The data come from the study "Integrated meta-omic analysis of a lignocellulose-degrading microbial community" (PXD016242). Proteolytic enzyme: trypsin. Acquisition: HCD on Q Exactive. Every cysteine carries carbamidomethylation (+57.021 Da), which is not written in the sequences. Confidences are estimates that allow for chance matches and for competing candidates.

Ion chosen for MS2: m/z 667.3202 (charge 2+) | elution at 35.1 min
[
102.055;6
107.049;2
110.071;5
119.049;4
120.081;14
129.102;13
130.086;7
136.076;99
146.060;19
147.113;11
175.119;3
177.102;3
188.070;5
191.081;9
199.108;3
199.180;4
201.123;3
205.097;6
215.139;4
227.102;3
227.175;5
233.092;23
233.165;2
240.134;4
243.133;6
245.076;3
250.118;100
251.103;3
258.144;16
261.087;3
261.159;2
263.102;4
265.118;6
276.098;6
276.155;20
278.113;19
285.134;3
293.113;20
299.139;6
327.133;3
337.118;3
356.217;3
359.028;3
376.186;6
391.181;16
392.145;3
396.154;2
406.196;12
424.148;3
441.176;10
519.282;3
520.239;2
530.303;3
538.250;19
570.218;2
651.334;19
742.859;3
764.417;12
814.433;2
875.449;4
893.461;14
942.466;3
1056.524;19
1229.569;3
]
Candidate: NYYEILFDEK - very strong, 99%
Mods: none; Theoretical neutral mass: 1332.6238 Da; Precursor error: +1.5 ppm; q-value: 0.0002; Protein match: Binding-protein-dependent transport systems inner membrane component (Cthe_1019, A3DE72); Protein positions: 79-88; Measured neutral mass: 1332.626 Da
Peak assignments:
102.06  imm. E
120.08  imm. F
129.10  y1-H2O
130.09  y1-NH3
136.08  imm. Y
147.11  y1
199.18  int. IL-CO
215.14  int. EI-CO
227.18  int. IL
233.17  int. LF-CO
243.13  int. EI
245.08  int. DE
250.12  a2
258.14  y2-H2O
261.09  b2-NH3
261.16  int. LF
263.10  int. FD
265.12  int. YE-CO
276.16  y2
278.11  b2
293.11  int. YE
299.14  int. YY-CO
327.13  int. YY
356.22  int. EIL
376.19  int. LFD
391.18  y3
392.15  int. FDE
406.20  int. YEI
424.15  b3-NH3
441.18  b3
519.28  int. YEIL
520.24  y4-H2O
538.25  y4
570.22  b4
651.33  y5
764.42  y6
875.45  y7-H2O
893.46  y7
1056.52  y8